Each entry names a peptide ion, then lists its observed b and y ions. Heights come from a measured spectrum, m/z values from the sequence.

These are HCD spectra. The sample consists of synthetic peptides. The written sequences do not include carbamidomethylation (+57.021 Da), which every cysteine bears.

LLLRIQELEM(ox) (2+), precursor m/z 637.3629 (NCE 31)
166.053 93 y1+
227.175 12 b2+
295.096 20 y2+
408.180 8 y3+
433.777 10 b7++
496.361 16 b4+
609.445 7 b5+
737.503 32 b6+
866.546 100 b7+
934.466 5 y7+
979.630 62 b8+
1047.550 15 y8+
1108.672 76 b9+
1160.634 2 y9+

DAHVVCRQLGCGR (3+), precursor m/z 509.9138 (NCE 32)
175.119 2 y1+
324.130 23 b3+
423.199 5 b4+
423.722 3 y7++
449.193 7 y4+
483.732 1 b8++
503.737 14 y8++
553.271 83 y9++
562.277 4 y5+
602.806 100 y10++
671.335 18 y11++
690.335 3 y6+

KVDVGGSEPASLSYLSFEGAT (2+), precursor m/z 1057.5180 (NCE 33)
120.066 22 y1+
191.103 14 y2+
228.171 4 b2+
248.124 4 y3+
343.198 16 b3+
377.167 29 y4+
442.266 24 b4+
470.740 3 b10++
499.287 8 b5+
514.256 9 b11++
524.235 16 y5+
556.309 9 b6+
570.798 9 b12++
611.267 9 y6+
614.314 35 b13++
643.341 16 b7+
695.846 10 b14++
724.351 6 y7+
752.388 14 b15++
772.384 100 b8+
795.904 13 b16++
869.436 9 b9+
887.415 2 y8+
933.960 3 b18++
940.473 35 b10+
974.447 2 y9+
1027.505 21 b11+
1140.589 39 b12+
1227.622 31 b13+
1342.652 3 y13+
1390.685 16 b14+
1503.769 7 b15+

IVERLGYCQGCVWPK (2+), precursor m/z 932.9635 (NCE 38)
147.113 29 y1+
213.160 12 b2+
244.166 100 y2+
430.245 20 y3+
498.303 12 b4+
588.795 5 b10++
611.388 6 b5+
668.409 9 b6+
746.365 3 y6+
831.472 16 b7+
991.503 14 b8+
1119.562 7 b9+
1176.583 19 b10+
1336.614 21 b11+
1435.682 17 b12+
1621.761 9 b13+

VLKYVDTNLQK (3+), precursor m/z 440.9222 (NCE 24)
147.113 13 y1+
213.160 19 b2+
251.653 2 y4++
275.171 8 y2+
302.177 7 y5++
341.255 3 b3+
359.710 14 b6++
388.255 18 y3+
410.234 4 b7++
467.256 4 b8++
490.756 1 y8++
502.298 24 y4+
504.318 9 b4+
523.798 2 b9++
554.803 100 y9++
603.346 31 y5+
611.346 100 y10++
718.373 23 y6+
817.441 8 y7+
819.461 3 b7+
933.504 4 b8+
980.505 20 y8+

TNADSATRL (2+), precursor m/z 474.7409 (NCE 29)
132.102 1 y1+
216.098 66 b2+
287.135 16 b3+
288.203 3 y2+
389.251 13 y3+
402.162 5 b4+
409.194 2 b8++
424.217 3 y8++
460.288 23 y4+
547.320 65 y5+
662.347 61 y6+
733.384 100 y7+
847.427 8 y8+

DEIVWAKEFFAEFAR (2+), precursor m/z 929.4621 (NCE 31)
175.119 6 y1+
245.077 72 b2+
246.156 3 y2+
358.161 100 b3+
393.224 10 y3+
457.229 40 b4+
522.267 4 y4+
572.793 8 y9++
593.304 8 y5+
608.311 5 y10++
643.309 10 b5+
701.351 18 y11++
714.346 6 b6+
740.373 9 y6+
750.885 10 y12++
807.427 4 y13++
871.949 2 y14++
887.441 16 y7+
971.483 3 b8+
1016.484 23 y8+
1144.579 24 y9+
1215.616 31 y10+
1401.695 23 y11+
1500.763 5 y12+

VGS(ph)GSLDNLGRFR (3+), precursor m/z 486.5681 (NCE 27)
157.097 43 b2+
175.119 11 y1+
268.159 2 y4++
322.187 4 y2+
324.096 15 b3+
381.722 73 y6++
439.236 24 y7++
495.778 42 y8++
535.310 4 y4+
539.294 45 y9++
567.804 100 y10++
642.293 9 b12++
651.304 54 y11++
679.814 58 y12++
762.437 5 y6+

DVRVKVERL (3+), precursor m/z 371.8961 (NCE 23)
215.103 8 b2+
258.661 24 y4++
288.203 8 y2+
299.687 6 b5++
322.708 8 y5++
349.221 24 b6++
371.204 27 b3+
417.246 76 y3+
450.293 61 y7++
470.272 26 b4+
499.827 12 y8++
516.314 100 y4+
598.367 39 b5+
644.409 6 y5+

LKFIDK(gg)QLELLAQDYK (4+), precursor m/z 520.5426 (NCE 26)
147.113 4 y1+
242.186 9 b2+
277.134 3 y4++
310.176 20 y2+
312.653 10 y5++
369.195 13 y6++
389.255 4 b3+
410.568 3 b9+++
425.203 14 y3+
425.737 3 y7++
448.262 3 b10+++
485.957 1 b11+++
494.285 4 b7++
502.339 9 b4+
550.827 7 b8++
553.262 36 y4+
615.348 42 b9++
617.366 9 b5+
624.299 100 y5+
671.890 76 b10++
728.432 15 b11++
737.383 30 y6+
763.951 4 b12++
850.467 10 y7+
859.504 3 b6+
979.509 2 y8+
987.562 3 b7+
1100.646 2 b8+
1229.689 3 b9+

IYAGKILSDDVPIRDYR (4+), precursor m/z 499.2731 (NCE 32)
175.119 5 y1+
277.155 12 b2+
338.182 100 y2+
410.227 6 y6++
459.761 56 y7++
517.275 13 y8++
530.626 6 y13+++
533.308 7 b5+
549.634 10 y14+++
573.313 25 y15+++
574.788 5 y9++
618.304 25 y10++
627.667 24 y16+++
646.392 3 b6+
674.846 41 y11++
731.388 34 y12++
795.436 2 y13++
823.947 8 y14++
859.465 2 y15++

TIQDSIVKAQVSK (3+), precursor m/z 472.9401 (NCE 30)
147.113 19 y1+
215.139 31 b2+
234.145 26 y2+
330.706 5 y6++
333.213 8 y3+
343.198 3 b3+
380.240 8 y7++
436.782 3 y8++
461.272 6 y4+
480.298 24 y9++
532.309 26 y5+
537.811 31 y10++
601.841 100 y11++
635.854 3 b12++
658.383 16 y12++
660.404 39 y6+
759.472 34 y7+
872.556 6 y8+
959.588 16 y9+
1074.615 10 y10+

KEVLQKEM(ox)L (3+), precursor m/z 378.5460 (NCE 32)
132.102 65 y1+
258.145 30 b2+
357.213 100 b3+
428.250 31 b7++
470.297 30 b4+
536.275 19 y4+
598.356 24 b5+

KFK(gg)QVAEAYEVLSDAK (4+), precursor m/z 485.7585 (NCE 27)
147.113 8 y1+
210.608 2 y4++
218.150 27 y2+
267.150 12 y5++
276.171 3 b2+
316.684 5 y6++
323.687 3 b4++
333.177 9 y3+
373.221 3 b5++
408.740 5 b6++
420.209 72 y4+
462.737 1 y8++
473.261 8 b7++
508.780 27 b8++
518.309 4 b3+
533.293 100 y5+
590.311 21 b9++
632.361 43 y6+
646.367 11 b4+
654.833 29 b10++
704.367 5 b11++
745.436 11 b5+
761.404 16 y7+
816.473 9 b6+
924.467 5 y8+
945.515 11 b7+
995.504 4 y9+
1016.552 20 b8+
1179.616 3 b9+
1308.658 4 b10+